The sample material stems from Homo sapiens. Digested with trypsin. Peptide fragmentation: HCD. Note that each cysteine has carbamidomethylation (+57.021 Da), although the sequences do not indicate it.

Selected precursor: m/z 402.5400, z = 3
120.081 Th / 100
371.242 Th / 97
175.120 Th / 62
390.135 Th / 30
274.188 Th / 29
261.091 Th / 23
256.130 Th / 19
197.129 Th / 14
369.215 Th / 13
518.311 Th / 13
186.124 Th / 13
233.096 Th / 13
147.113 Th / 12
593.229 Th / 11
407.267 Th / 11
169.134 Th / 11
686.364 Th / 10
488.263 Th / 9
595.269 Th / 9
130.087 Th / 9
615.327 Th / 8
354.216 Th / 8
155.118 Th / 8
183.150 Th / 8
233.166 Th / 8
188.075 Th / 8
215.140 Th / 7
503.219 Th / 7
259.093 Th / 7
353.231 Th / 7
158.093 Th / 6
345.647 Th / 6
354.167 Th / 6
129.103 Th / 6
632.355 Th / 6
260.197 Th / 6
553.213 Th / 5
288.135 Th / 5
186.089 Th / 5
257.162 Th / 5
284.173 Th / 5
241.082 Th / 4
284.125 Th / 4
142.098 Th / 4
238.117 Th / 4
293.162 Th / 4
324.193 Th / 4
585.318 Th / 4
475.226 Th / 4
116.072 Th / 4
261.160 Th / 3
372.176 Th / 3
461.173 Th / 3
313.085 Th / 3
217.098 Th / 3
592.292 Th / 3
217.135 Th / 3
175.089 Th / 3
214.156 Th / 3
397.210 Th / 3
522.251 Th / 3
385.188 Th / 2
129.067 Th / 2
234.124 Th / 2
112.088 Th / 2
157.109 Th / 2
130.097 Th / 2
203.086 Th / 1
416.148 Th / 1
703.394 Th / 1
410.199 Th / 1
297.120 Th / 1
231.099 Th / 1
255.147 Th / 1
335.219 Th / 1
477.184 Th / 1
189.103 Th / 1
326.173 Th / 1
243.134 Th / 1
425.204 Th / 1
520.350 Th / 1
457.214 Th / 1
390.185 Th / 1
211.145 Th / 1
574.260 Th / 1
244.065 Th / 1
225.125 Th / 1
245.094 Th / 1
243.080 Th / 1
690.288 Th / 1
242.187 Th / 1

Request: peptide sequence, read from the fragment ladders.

The precursor ion (m/z 402.5400, charge 3+) has a neutral mass of 1204.598 Da.

y-ion ladder, read starting at the C-terminus, from H2O plus a proton (19.018):
y1 175.120: +156.102 = R
y2 274.188: +99.068 = V
y3 371.242: +97.054 = P
y4 518.311: +147.069 = F
y5 632.355: +114.044 = N
y6 703.394: +71.039 = A
Final y -> MH+: 502.21 = a gap, left open

b ions read from the N-terminal end; the starting point is a proton (1.007):
b2 261.091: +260.084 = possibly E + M
b3 390.135: +129.044 = E
b4 503.219: +113.084 = L/I
b5 574.260: +71.041 = A

These singly charged ions give only part of the sequence: {260.084}ELANFPVR. Mass does not tell L from I, so L stands for either.

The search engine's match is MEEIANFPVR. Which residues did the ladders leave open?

260.084 = ME (calculated 260.083)
The whole peptide comes to 1204.591 Da, against 1204.598 measured.

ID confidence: 99%
Marked peaks: 112.09 imm(R-NH3), 120.08 imm(F), 157.11 y1-H2O, 158.09 y1-NH3, 169.13 int(PV-CO), 175.12 y1, 186.09 int(AN), 186.12 y3²⁺, 197.13 int(PV), 215.14 int(EI-CO), 225.13 int(EI-H2O), 231.10 int(EE-CO), 233.10 a2, 241.08 int(EE-H2O), 243.08 b2-H2O, 243.13 int(EI), 257.16 y2-NH3, 259.09 int(EE), 261.09 b2, 274.19 y2, 353.23 y3-H2O, 354.17 int(EEI-H2O), 354.22 y3-NH3, 371.24 y3, 372.18 int(EEI), 390.14 b3, 475.23 a4, 503.22 b4, 518.31 y4, 574.26 b5, 615.33 y5-NH3, 632.36 y5, 686.36 y6-NH3, 703.39 y6